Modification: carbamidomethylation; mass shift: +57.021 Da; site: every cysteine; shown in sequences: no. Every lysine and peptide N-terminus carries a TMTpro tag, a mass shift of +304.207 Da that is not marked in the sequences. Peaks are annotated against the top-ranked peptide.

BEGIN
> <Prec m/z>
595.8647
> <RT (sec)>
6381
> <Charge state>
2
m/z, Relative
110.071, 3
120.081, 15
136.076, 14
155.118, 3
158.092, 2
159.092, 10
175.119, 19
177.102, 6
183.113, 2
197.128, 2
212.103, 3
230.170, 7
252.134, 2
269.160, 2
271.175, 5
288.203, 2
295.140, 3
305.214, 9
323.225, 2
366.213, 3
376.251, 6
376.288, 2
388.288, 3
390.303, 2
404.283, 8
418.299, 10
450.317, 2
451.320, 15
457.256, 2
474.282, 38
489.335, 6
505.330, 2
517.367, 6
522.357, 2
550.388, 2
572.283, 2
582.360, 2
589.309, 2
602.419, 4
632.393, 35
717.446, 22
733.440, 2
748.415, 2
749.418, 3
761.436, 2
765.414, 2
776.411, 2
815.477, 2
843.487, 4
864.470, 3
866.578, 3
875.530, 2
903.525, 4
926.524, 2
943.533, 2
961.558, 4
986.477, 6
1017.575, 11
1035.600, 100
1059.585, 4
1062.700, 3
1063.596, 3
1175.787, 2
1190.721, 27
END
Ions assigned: y1 = 175.119 | y2 = 288.203 | y3 = 474.282 | y4 = 589.309 | y6 = 815.477 | b1 = 376.251 | b2 = 489.335 | b3 = 602.419 | b4 = 717.446 | b5 = 903.525 | y1-NH3 = 158.092 | y2-NH3 = 271.175 | y3-NH3 = 457.256 | y4-NH3 = 572.283 | a5 = 875.530 | precursor = 1190.721 | Imm-W = 159.092 | cleaved tag = 305.214
Matches:
* ALIDWIR	99%
Monoisotopic mass: 1189.7144 Da | Intensity explained: 34% | Bond coverage: 6 of 6 | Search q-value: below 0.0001 | Source protein: Carboxypeptidase D (Cpd, O89001)

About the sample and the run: The sample comes from Mus musculus. Experimental condition: material: chondrocytes; extract: total protein (unenriched); fraction: 05. Proteins were subjected to digestion with trypsin. The instrument used was Orbitrap Fusion Lumos.